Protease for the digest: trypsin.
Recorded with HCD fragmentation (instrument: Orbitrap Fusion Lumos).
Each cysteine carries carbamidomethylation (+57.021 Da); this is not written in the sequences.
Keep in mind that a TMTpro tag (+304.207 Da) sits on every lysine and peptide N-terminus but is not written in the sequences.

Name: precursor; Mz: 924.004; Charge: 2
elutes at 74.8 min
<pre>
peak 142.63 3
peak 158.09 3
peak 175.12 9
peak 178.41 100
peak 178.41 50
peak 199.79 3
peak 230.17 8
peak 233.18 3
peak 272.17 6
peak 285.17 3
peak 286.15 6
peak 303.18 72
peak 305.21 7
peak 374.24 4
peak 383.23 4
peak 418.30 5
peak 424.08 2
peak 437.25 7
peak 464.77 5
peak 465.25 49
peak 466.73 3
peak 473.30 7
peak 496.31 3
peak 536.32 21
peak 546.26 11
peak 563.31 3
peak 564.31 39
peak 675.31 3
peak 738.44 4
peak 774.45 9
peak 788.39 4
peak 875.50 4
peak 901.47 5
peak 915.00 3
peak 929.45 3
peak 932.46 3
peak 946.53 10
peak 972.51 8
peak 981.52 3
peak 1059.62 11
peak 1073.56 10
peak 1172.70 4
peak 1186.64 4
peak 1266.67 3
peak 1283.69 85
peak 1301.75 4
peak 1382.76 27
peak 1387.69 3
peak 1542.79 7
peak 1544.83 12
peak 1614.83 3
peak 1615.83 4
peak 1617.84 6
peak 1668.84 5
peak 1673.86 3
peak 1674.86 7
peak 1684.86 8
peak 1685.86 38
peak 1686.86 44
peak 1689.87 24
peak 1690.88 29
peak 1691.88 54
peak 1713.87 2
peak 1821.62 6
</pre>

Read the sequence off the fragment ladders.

In neutral form, the 2+ precursor at m/z 924.004 has a mass of 1845.993 Da.

The y series is read from the C-terminus and starts from water plus a proton (19.018):
y1 175.12: +156.10 = R
y2 303.18: +128.06 = Q
y4 546.26: +243.08 = possibly D + Q, or E + N
y5 675.31: +129.05 = E
y6 788.39: +113.08 = L/I
y7 901.47: +113.08 = L/I
y8 972.51: +71.04 = A
y9 1073.56: +101.05 = T
y10 1186.64: +113.08 = L/I
y11 1283.69: +97.05 = P
y12 1382.76: +99.07 = V
Spacing between the final y ion and MH+: 464.24 = C(+57.02) with the terminal +304.21

The b-ion series, read from the N-terminus, with a start of 1.007 (one proton):
b1 465.25: +464.24 = C(+57.02) with the terminal +304.21
b2 564.31: +99.06 = V
b4 774.45: +210.14 = possibly L/I + P
b5 875.50: +101.05 = T
b6 946.53: +71.03 = A
b7 1059.62: +113.09 = L/I
b8 1172.70: +113.08 = L/I
b9 1301.75: +129.05 = E
b11 1544.83: +243.08 = possibly D + Q, or E + N
Last b ion to whole peptide (MH+, less water): 284.16 = possibly Q + R

What the steps support is CVPLTALLE(243.08 Da)QR; they leave the rest open. I and L are not distinguished.

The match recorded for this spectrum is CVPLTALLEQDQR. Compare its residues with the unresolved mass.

- QD: calculated 243.086, observed 243.08
Total: 1845.994 Da calculated, 1845.993 Da from the precursor.

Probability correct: 99%
Peak assignments: 175.12 = y1+ +R, 303.18 = y2+ +Q, 546.26 = y4+ +QD, 675.31 = y5+ +E, 788.39 = y6+ +L, 901.47 = y7+ +L, 972.51 = y8+ +A, 1073.56 = y9+ +T, 1186.64 = y10+ +L, 1283.69 = y11+ +P, 1382.76 = y12+ +V, 465.25 = b1+ +C, 564.31 = b2+ +V, 774.45 = b4+ +PL, 875.50 = b5+ +T, 946.53 = b6+ +A, 1059.62 = b7+ +L, 1172.70 = b8+ +L, 1301.75 = b9+ +E, 1544.83 = b11+ +QD, 158.09 = y1-NH3+, 285.17 = y2-H2O+, 286.15 = y2-NH3+, 1266.67 = y11-NH3+, 437.25 = a1+, 536.32 = a2+, 915.00 = prec-H2O++, 383.23 = internal-PLTA, 496.31 = internal-PLTAL, 305.21 = whole tag